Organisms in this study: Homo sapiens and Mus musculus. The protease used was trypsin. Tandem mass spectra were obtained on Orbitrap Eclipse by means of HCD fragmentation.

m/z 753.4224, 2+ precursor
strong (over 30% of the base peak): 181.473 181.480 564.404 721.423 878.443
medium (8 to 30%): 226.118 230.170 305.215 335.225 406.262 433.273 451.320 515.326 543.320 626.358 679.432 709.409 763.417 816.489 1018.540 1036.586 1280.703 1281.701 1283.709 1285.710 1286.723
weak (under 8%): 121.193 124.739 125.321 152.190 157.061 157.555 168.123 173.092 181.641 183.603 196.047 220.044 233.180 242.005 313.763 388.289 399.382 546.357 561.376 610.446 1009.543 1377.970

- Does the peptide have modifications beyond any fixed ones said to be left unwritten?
  Yes, specifically a TMTpro tag on the N-terminus, oxidation on M3 and a TMTpro tag on K7.

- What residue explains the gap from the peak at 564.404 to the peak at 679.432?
  The gap comes to 115.028. The residue that fits is aspartate (D), residue mass 115.027.

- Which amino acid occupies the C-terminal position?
  Lysine (K).

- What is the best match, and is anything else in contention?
  [+304.2071]-THM[+15.9949]HDLK[+304.2071] (near certain)

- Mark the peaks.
  y1 +K[+304.2071] = 451.320 | y2 +L = 564.404 | y3 +D = 679.432 | y4 +H = 816.489 | b1 +[+304.2071]-T = 406.262 | b2 +H = 543.320 | y6-CH4SO = 1036.586 | b3-CH4SO = 626.358 | b4-CH4SO = 763.417 | b5-CH4SO = 878.443 | a2 = 515.326 | parent-CH4SO 2+ = 721.423 | whole tag = 305.215

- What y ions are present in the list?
  y1, y2, y3 and y4.